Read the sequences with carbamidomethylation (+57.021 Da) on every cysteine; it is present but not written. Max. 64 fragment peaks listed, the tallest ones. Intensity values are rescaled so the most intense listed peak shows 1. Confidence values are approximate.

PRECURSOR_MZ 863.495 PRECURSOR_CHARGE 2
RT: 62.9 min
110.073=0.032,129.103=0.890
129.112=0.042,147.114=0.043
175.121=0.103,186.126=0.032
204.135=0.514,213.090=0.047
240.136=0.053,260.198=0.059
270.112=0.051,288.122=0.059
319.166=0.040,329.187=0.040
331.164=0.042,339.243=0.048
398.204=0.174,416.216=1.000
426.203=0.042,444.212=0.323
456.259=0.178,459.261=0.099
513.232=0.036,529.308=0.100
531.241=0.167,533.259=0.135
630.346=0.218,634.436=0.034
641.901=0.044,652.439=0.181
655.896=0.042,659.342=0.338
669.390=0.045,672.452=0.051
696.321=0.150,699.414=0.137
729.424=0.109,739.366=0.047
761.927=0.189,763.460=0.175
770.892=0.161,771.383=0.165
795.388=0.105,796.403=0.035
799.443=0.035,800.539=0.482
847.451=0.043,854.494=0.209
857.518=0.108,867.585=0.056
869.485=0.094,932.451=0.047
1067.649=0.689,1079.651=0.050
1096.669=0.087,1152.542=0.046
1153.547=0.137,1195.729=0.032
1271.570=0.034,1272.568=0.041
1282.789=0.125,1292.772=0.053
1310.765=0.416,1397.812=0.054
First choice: AEKDSKPIKVTLPDGK
Probability: 99%
PTMs: none | Calculated monoisotopic mass: 1724.9672 Da | Protein: Threonine--tRNA ligase 1, cytoplasmic (TARS1, P26639) | Protein positions: 76-91
Peak identities: 147.114 is y1+; 204.135 is y2+; 319.166 is y3+; 416.216 is y4+; 529.308 is y5+; 630.346 is y6+; 729.424 is y7+; 857.518 is y8+; 1067.649 is y10+; 1195.729 is y11+; 1282.789 is y12+; 641.901 is y12++; 1397.812 is y13+; 699.414 is y13++; 763.460 is y14++; 329.187 is b3+; 444.212 is b4+; 531.241 is b5+; 659.342 is b6+; 869.485 is b8+; 1310.765 is b12+; 655.896 is b12++; 761.927 is b14++; 129.103 is y1-H2O+; 186.126 is y2-H2O+; 398.204 is y4-H2O+; 426.203 is b4-H2O+; 513.232 is b5-H2O+; 739.366 is b7-NH3+; 1292.772 is b12-H2O+; 854.494 is parent-H2O++; 213.090 is int PD; 270.112 is int PDG; 331.164 is int KDS; 339.243 is int KPI; 459.261 is int KDSK

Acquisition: The sample derives from Homo sapiens. Digestion was done with trypsin. The spectra were recorded with HCD fragmentation.